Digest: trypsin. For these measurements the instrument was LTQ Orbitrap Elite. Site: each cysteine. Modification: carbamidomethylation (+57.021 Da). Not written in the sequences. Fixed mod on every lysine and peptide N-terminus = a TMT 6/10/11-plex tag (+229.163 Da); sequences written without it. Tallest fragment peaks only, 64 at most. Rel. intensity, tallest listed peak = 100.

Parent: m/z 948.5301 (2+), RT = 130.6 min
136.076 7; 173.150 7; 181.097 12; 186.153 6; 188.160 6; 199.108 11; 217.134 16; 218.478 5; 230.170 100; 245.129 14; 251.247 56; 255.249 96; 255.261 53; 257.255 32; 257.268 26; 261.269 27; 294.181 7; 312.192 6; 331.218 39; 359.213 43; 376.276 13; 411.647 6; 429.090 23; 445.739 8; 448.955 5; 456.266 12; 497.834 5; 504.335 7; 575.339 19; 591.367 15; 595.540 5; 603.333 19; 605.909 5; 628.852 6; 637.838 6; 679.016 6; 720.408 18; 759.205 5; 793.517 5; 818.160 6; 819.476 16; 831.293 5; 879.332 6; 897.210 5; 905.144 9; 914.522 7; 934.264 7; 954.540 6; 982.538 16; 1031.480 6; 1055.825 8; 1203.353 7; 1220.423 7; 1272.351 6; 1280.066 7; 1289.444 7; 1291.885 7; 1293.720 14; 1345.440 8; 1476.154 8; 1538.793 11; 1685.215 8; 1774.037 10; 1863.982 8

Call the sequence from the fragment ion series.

Precursor m/z 948.5301, charge 2+, neutral mass 1895.046 Da.

The y ladder begins at 19.018 (water plus a proton) and is read from the C-terminus:
y1 376.276: +357.258 = K(+229.16)
y2 504.335: +128.059 = Q
y3 591.367: +87.032 = S
y4 720.408: +129.041 = E
y5 819.476: +99.068 = V
y6 982.538: +163.062 = Y
y 1293.720: +311.182 = an unread stretch
From the final y ion to the whole peptide (MH+): 602.33 = an unread stretch

b ladder, read from the N-terminal end, beginning with a proton (1.007):
b1 359.213: +358.206 = E with the terminal +229.16
b2 456.266: +97.053 = P
b3 603.333: +147.067 = F
b 914.522: +311.189 = an unread stretch

Reading, N- to C-terminus: EPF[311.189 Da]YVESQK (unresolved stretches are given as masses).

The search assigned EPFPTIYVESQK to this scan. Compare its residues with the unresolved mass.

The gap of 311.189 is PTI, calculated 311.185.
The peptide's calculated mass is 1895.045 Da.

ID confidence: confident
Annotation: y(1)+ (376.276), y(2)+ (504.335), y(3)+ (591.367), y(4)+ (720.408), y(5)+ (819.476), y(6)+ (982.538), y(9)+ (1293.720), b(1)+ (359.213), b(2)+ (456.266), b(3)+ (603.333), b(6)+ (914.522), a(1)+ (331.218), a(3)+ (575.339), int(PTI-H2O) (294.181), int(PTI) (312.192), imm Y (136.076), tag ion (230.170)